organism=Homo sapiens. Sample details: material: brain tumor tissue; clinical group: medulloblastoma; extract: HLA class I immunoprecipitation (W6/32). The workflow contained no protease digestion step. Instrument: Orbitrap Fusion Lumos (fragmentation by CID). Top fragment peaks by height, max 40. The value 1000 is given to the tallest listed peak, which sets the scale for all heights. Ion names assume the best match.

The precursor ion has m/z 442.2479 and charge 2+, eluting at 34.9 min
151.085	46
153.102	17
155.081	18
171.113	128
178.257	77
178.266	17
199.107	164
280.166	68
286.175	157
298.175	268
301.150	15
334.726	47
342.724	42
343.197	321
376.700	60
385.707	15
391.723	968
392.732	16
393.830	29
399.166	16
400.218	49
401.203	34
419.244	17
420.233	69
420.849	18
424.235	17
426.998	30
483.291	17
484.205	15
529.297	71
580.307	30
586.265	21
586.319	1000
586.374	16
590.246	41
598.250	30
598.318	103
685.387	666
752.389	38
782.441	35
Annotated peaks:
  286.175 y3
  401.203 y4
  529.297 y5
  586.319 y6
  685.387 y7
  343.197 y7^2
  782.441 y8
  391.723 y8^2
  199.107 b2
  298.175 b3
  483.291 b5
  598.318 b6
  752.389 b8
  376.700 b8^2
  280.166 b3-H2O
  580.307 b6-H2O
  171.113 a2
  155.081 PG internal
  301.150 GKD internal
  400.218 VGKD internal
Hits:
1. TPVGKDPGL (firm, 99%)
Mods: none | Formula: C39H66N10O13 | Mass error: +0.2 ppm | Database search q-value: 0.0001 | Protein match: MAP kinase-activating death domain protein (MADD, Q8WXG6) | Protein positions: 1066-1074 | Species: Homo sapiens | Precursor neutral mass: 882.481 Da | Order taken from the database: P7-G8